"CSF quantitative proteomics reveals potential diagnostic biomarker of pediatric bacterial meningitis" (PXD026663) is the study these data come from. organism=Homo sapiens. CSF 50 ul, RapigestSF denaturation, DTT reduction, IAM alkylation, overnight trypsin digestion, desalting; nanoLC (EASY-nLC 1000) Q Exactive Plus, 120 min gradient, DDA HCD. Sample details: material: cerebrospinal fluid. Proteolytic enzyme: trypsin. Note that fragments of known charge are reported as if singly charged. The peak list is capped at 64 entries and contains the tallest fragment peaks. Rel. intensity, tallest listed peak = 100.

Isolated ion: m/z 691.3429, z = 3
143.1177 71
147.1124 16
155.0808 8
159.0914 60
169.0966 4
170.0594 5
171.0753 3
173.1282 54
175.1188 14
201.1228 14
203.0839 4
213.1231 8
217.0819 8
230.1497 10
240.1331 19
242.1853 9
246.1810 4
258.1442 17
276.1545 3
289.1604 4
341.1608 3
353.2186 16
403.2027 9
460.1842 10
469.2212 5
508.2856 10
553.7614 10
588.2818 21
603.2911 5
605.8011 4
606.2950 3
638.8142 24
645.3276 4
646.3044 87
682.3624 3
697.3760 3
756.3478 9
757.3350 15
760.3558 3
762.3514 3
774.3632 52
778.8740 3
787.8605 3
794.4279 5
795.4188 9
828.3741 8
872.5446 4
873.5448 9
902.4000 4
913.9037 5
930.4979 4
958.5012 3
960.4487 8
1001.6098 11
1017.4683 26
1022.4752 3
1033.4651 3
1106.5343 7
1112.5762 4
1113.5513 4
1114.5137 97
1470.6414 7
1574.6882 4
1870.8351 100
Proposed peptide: (cam)-ISIKPTC(cam)TPGWQGWNNR [75%] or other [25%]
Observed mass: 2071.007 Da
Ion assignments:
175.1188: y1 +R
289.1604: y2 +N
403.2027: y3 +N
646.3044: y5 +GW
774.3632: y6 +Q
960.4487: y7 +W
1017.4683: y8 +G
1114.5137: y9 +P
258.1442: b2 +(cam)-IS
958.5012: b8
1112.5762: b10 +PG
757.3350: y6-NH3
240.1331: b2-H2O
353.2186: b3-H2O
143.1177: a1
230.1497: a2
155.0808: internal-PG
173.1282: internal-SI-CO
201.1228: internal-SI
242.1853: internal-IK
341.1608: internal-PGW
460.1842: internal-PTC(cam)T
469.2212: internal-PGWQ
159.0914: immonium W